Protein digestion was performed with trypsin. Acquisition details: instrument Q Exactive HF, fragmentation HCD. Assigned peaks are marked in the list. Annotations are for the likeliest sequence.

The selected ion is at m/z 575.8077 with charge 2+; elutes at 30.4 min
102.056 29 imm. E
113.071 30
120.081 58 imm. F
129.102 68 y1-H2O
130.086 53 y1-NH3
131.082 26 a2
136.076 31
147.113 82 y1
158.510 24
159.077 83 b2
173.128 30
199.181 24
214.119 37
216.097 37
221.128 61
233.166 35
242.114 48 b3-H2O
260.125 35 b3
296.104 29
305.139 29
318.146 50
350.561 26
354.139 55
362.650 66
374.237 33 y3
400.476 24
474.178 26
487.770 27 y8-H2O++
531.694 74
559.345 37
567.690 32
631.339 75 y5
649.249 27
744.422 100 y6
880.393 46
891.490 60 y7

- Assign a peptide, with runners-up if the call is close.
  TGTFIEQNLK - firm, 99%

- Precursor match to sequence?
  Expected m/z 575.8088; deviation -1.9 ppm.

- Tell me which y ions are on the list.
  y1, y3, y5, y6 and y7.

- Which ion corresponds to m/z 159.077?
  The ion at m/z 159.077 is b2, corresponding to the first 2 residues (TG), charge 1+.

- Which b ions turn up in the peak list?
  b2 and b3.